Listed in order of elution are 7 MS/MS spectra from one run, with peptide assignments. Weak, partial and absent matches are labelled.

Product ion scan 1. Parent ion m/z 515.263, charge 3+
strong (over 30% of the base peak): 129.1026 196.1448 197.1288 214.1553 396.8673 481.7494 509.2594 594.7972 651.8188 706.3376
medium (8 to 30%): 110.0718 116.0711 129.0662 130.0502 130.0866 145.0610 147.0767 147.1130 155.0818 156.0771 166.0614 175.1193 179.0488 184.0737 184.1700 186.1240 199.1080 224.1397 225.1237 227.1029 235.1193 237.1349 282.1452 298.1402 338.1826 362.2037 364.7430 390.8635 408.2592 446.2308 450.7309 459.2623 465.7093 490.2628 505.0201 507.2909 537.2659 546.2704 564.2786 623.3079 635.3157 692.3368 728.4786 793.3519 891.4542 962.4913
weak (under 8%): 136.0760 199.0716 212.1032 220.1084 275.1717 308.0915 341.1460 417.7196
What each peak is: 651.82 is y14++, 129.10 is y1-H2O+, 509.26 is precursor-H2O+++, 594.80 is y12++, 706.34 is y7+, 481.75 is y10++, 214.16 is a2+, 227.10 is PE internal, 129.07 is AG internal, 147.11 is y1+, 564.28 is b6-H2O+, 225.12 is b2-NH3+, 891.45 is y9+, 145.06 is SG internal, 446.23 is y9++, 186.12 is GK internal, 962.49 is y10+, 282.15 is b3-NH3+, 224.14 is b2-H2O+, 623.31 is y13++, 199.11 is PE-CO internal, 130.09 is y1-NH3+, 537.27 is y11-H2O++, 546.27 is y11++, 362.20 is y4+, 338.18 is b4-H2O+, 490.26 is y5+, 155.08 is GP internal, 692.34 is b8-H2O+, 298.14 is PEA internal, 341.15 is GGPE internal, 417.72 is y8++, 212.10 is GGP internal, 275.17 is y3+
ID: QIGGPEAGKSEQSGAK (confidence 99%)
Bonds covered: 12 of 15; Precursor neutral mass: 1542.767 Da

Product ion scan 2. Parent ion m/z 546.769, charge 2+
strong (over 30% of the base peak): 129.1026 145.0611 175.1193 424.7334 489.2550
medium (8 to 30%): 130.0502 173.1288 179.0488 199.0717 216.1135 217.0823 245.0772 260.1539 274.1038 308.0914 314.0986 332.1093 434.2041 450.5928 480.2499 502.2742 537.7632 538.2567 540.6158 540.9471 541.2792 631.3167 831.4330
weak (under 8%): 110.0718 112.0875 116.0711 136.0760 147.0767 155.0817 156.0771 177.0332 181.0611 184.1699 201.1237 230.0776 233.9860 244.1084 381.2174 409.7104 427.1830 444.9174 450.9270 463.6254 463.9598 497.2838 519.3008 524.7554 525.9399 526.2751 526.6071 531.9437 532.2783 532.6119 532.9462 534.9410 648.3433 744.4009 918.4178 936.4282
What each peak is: 489.26 is y8++, 424.73 is y7++, 175.12 is y1+, 245.08 is b2+, 217.08 is a2+, 631.32 is y5-NH3+, 260.15 is y4++, 332.11 is b3+, 314.10 is b3-H2O+, 502.27 is y4-NH3+, 537.76 is precursor-H2O++, 480.25 is y8-H2O++, 831.43 is y7-NH3+, 173.13 is SL-CO internal, 538.26 is precursor-NH3++, 918.42 is b8+, 112.09 is immonium R-NH3, 519.30 is y4+, 201.12 is SL internal, 744.40 is y6-NH3+, 381.22 is y6++, 648.34 is y5+, 427.18 is b4-H2O+
ID: DESLESTRR (confidence 98%)
Bonds covered: 6 of 8; Precursor neutral mass: 1091.523 Da

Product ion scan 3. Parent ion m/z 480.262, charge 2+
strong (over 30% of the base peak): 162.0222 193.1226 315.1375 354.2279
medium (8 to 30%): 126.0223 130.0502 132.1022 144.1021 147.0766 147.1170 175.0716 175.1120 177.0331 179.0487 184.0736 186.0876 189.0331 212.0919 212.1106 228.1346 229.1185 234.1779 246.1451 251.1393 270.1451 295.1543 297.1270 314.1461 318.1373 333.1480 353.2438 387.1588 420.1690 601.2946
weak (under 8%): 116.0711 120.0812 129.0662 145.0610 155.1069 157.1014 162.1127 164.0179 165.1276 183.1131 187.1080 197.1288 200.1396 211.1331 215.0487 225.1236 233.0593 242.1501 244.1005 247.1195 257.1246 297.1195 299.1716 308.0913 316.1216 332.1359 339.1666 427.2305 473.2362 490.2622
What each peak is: 132.10 is y1+, 229.12 is y2-NH3+, 246.15 is y2+, 270.15 is b3-H2O+, 147.08 is a2+, 175.07 is b2+, 228.13 is y2-H2O+, 601.29 is b6+, 473.24 is b5+
ID: SSLGQQLNL (confidence 90%)
Bonds covered: 5 of 8; Precursor neutral mass: 958.509 Da

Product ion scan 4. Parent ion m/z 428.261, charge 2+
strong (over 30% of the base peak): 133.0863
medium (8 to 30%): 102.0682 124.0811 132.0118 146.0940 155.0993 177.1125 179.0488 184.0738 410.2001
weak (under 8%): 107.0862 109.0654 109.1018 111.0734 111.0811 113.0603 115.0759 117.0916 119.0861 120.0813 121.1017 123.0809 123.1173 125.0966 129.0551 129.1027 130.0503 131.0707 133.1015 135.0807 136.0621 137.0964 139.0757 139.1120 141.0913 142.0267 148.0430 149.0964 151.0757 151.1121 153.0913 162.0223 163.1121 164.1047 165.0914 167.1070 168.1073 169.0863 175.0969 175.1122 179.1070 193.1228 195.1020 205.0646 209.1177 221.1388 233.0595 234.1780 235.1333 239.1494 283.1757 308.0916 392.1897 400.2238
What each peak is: no ion series assigned
ID: no peptide assigned
Precursor neutral mass: 854.507 Da

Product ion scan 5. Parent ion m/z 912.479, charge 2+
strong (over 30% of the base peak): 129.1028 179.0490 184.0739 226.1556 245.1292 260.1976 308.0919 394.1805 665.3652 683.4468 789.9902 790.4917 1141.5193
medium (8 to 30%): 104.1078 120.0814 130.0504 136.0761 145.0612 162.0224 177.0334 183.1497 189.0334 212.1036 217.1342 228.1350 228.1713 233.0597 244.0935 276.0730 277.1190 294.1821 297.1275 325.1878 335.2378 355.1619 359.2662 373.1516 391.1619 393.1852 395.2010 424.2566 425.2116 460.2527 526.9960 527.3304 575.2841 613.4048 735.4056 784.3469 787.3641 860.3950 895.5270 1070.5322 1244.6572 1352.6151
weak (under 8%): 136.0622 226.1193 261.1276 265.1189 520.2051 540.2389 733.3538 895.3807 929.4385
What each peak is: 260.20 is y2+, 683.45 is y6+, 1141.52 is b11+, 359.27 is y3+, 355.16 is b4+, 735.41 is y13++, 1244.66 is y11+, 136.08 is immonium Y, 895.53 is y8+, 1352.62 is b13+, 226.12 is a3+, 929.44 is b9+, 733.35 is b14++
ID: [Gln->pyro-Glu]-QAATPKGYEPDPNIVKL (confidence 90%)
Bonds covered: 7 of 16; Precursor neutral mass: 1822.943 Da

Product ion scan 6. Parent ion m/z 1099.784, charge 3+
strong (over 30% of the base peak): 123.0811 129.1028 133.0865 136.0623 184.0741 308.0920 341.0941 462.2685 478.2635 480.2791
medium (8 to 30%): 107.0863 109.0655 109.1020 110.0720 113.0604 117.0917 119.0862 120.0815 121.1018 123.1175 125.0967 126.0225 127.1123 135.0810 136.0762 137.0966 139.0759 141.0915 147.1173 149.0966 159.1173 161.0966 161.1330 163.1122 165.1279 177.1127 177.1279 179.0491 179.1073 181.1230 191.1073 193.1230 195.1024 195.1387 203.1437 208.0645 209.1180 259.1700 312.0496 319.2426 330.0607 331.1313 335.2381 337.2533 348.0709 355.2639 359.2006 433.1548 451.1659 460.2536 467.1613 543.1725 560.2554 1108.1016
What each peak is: no ion series assigned
ID: not identified
Precursor neutral mass: 3296.330 Da

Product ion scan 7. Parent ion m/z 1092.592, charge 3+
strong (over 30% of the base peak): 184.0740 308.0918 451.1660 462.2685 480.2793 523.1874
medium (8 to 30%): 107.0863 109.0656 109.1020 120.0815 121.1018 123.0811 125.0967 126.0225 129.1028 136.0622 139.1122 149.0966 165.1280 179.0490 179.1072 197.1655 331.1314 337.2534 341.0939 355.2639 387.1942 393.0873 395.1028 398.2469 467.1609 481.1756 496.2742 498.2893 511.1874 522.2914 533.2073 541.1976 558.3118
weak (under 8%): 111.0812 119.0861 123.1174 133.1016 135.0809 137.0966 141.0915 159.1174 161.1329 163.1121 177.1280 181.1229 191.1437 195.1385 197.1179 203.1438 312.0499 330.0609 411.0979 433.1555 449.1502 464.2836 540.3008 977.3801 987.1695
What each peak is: no ion series assigned
ID: not identified
Precursor neutral mass: 3274.754 Da

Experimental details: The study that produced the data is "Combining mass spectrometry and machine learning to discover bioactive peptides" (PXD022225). The sample originates from Mus musculus. The peptides went into the measurement without being digested by a protease. The technique used to fragment the peptides was HCD.